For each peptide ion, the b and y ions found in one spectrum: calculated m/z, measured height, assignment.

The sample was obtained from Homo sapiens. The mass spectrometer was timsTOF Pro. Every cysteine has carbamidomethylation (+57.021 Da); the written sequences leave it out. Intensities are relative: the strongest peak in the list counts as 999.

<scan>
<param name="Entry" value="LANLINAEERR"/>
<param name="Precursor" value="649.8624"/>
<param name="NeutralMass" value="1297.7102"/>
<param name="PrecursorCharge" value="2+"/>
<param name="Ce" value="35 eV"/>
<mzs>299.171 331.220 412.255 460.263 525.340 589.305 660.342 710.420 774.385 887.469 1114.596</mzs>
<intensities>999 243 728 635 560 448 467 906 765 93 355</intensities>
<label>"b3" "y2" "b4" "y3" "b5" "y4" "y5" "b7" "y6" "y7" "y9"</label>
</scan>

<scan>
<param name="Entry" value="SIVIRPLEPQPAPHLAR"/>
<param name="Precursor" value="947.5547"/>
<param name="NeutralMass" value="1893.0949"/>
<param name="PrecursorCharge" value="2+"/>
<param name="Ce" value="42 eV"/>
<mzs>300.192 359.240 569.377 593.352 761.442 908.556 986.553 1230.720 1301.758 1325.732</mzs>
<intensities>999 644 322 289 111 389 477 155 289 111</intensities>
<label>"b3" "y3" "b5" "y5" "y7" "b8" "y9" "b11" "b12" "y12"</label>
</scan>

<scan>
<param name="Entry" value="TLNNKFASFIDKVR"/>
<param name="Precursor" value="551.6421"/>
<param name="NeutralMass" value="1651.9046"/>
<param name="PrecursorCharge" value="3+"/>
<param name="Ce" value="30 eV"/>
<mzs>215.139 274.187 315.700 329.182 389.235 402.282 432.751 438.732 443.225 468.269 517.309 541.803 571.320 605.851 626.322 630.393 662.872 690.370 718.388 719.894 776.436 777.462 789.425 864.494 876.457 935.531 1023.526 1082.599 1210.694 1324.737</mzs>
<intensities>207 154 192 91 225 669 197 166 187 134 885 194 159 618 212 999 149 25 116 202 172 275 131 406 161 330 81 328 116 106</intensities>
<label>"b2" "y2" "y5(2+)" "b3" "y6(2+)" "y3" "y7(2+)" "b8(2+)" "b4" "y8(2+)" "y4" "y9(2+)" "b5" "y10(2+)" "b11(2+)" "y5" "y11(2+)" "b12(2+)" "b6" "y12(2+)" "y13(2+)" "y6" "b7" "y7" "b8" "y8" "b9" "y9" "y10" "y11"</label>
</scan>

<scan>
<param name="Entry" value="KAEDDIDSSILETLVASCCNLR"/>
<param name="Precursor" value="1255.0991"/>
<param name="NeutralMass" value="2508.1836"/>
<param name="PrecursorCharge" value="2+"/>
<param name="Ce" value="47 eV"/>
<mzs>402.246 444.209 559.236 672.320 722.307 787.347 809.339 874.379 880.376 961.411 979.445 1074.495 1316.622</mzs>
<intensities>122 999 555 233 699 655 488 144 833 333 377 233 377</intensities>
<label>"y3" "b4" "b5" "b6" "y5" "b7" "y6" "b8" "y7" "b9" "y8" "b10" "b12"</label>
</scan>

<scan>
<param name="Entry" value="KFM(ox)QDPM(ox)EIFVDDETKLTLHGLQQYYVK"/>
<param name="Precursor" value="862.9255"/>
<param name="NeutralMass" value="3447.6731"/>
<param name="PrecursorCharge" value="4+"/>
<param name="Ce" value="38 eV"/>
<mzs>246.181 276.136 276.171 382.176 409.245 455.694 520.215 568.298 572.308 576.757 624.840 650.291 666.292 699.825 700.366 763.344 814.852 828.425 846.478 910.380 910.999 941.509 968.512 998.531 1026.026 1039.422 1075.560 1101.011 1135.589 1149.094 1152.506 1205.636 1270.158 1299.575 1398.643 1449.715</mzs>
<intensities>494 245 341 662 240 999 449 530 290 270 275 265 627 224 189 255 326 138 209 280 204 122 321 184 377 347 938 449 122 785 352 168 433 301 178 250</intensities>
<label>"y2" "b4(2+)" "b2" "b6(2+)" "y3" "b7(2+)" "b8(2+)" "y9(2+)" "y4" "b9(2+)" "y10(2+)" "b10(2+)" "b5" "b11(2+)" "y5" "b6" "b13(2+)" "y6" "y14(2+)" "b7" "y15(2+)" "y7" "y16(2+)" "y8" "y17(2+)" "b8" "y18(2+)" "b18(2+)" "y9" "y19(2+)" "b9" "y20(2+)" "y21(2+)" "b10" "b11" "y24(2+)"</label>
</scan>

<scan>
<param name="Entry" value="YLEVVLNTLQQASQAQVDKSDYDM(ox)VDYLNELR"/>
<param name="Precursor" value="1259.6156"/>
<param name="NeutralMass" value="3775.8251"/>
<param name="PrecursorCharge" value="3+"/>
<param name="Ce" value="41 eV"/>
<mzs>277.155 288.203 406.197 417.246 505.266 531.289 604.334 644.373 717.418 807.436 831.461 888.909 922.463 932.509 946.423 995.957 1021.531 1045.593 1059.986 1065.066 1095.505 1159.534 1168.567 1173.651 1203.050 1238.568 1247.627 1283.594 1302.598 1305.140 1366.627 1378.658 1423.169 1428.192 1459.779 1473.693 1530.714 1587.256 1587.838 1623.779</mzs>
<intensities>309 381 348 309 447 204 999 381 545 131 158 329 315 177 355 480 289 197 335 348 683 243 394 171 302 171 289 138 171 263 776 145 493 177 66 276 408 486 289 348</intensities>
<label>"b2" "y2" "b3" "y3" "b4" "y4" "b5" "y5" "b6" "y6" "b7" "y14(2+)" "y7" "b8" "y15(2+)" "y16(2+)" "y8" "b9" "y17(2+)" "b19(2+)" "y18(2+)" "y19(2+)" "y9" "b10" "y20(2+)" "y21(2+)" "b22(2+)" "y10" "y22(2+)" "b23(2+)" "y23(2+)" "b24(2+)" "y24(2+)" "b25(2+)" "b13" "y25(2+)" "y26(2+)" "y27(2+)" "b14" "b28(2+)"</label>
</scan>

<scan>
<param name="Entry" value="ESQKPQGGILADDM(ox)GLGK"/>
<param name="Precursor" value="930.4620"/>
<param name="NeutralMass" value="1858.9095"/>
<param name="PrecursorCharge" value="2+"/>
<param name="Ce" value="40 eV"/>
<mzs>345.140 473.235 521.275 570.288 698.347 751.329 822.366 925.474 935.450 1224.622 1387.689</mzs>
<intensities>999 370 643 712 643 643 315 616 671 725 630</intensities>
<label>"b3" "b4" "y5" "b5" "b6" "y7" "y8" "b9" "y9" "b12" "y14"</label>
</scan>

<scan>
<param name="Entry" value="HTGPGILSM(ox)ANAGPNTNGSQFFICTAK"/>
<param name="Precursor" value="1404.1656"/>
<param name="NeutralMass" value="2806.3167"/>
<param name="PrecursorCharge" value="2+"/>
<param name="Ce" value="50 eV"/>
<mzs>592.312 676.378 981.482 1095.525 1166.562 1223.584 1434.679</mzs>
<intensities>141 577 295 128 999 717 743</intensities>
<label>"y5" "b7" "b10" "b11" "b12" "b13" "b15"</label>
</scan>

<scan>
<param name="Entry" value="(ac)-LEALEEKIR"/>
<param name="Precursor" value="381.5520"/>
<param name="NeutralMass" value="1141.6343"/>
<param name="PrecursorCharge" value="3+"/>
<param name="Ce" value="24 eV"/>
<mzs>288.203 416.298 545.341 674.383 787.467</mzs>
<intensities>449 999 449 938 775</intensities>
<label>"y2" "y3" "y4" "y5" "y6"</label>
</scan>

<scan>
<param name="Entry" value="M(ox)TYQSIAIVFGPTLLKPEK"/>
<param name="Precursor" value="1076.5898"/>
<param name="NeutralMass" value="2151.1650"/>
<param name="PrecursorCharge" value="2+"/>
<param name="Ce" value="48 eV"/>
<mzs>249.090 276.155 373.208 412.154 501.303 540.212 614.387 627.244 727.471 740.328 811.365 924.450 925.572 982.593 1023.518 1129.662 1170.586 1228.730 1341.814 1412.851</mzs>
<intensities>510 619 532 695 608 423 521 803 293 543 282 271 500 673 500 282 304 999 369 500</intensities>
<label>"b2" "y2" "y3" "b3" "y4" "b4" "y5" "b5" "y6" "b6" "b7" "b8" "y8" "y9" "b9" "y10" "b10" "y11" "y12" "y13"</label>
</scan>

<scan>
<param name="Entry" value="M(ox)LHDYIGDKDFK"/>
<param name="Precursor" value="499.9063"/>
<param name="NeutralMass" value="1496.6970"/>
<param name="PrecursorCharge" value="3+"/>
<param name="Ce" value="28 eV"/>
<mzs>261.127 269.155 294.181 395.184 398.186 409.208 481.208 493.253 513.213 537.303 550.767 602.769 619.296 652.330 675.838 676.276 676.303 709.352 789.360 822.436 846.381 961.408 985.499 1100.526</mzs>
<intensities>261 315 734 187 328 166 249 100 469 501 348 311 489 734 207 224 182 999 137 211 207 440 249 91</intensities>
<label>"b2" "y4(2+)" "y2" "b6(2+)" "b3" "y3" "b8(2+)" "y8(2+)" "b4" "y4" "y9(2+)" "b10(2+)" "y10(2+)" "y5" "y11(2+)" "b5" "b11(2+)" "y6" "b6" "y7" "b7" "b8" "y8" "y9"</label>
</scan>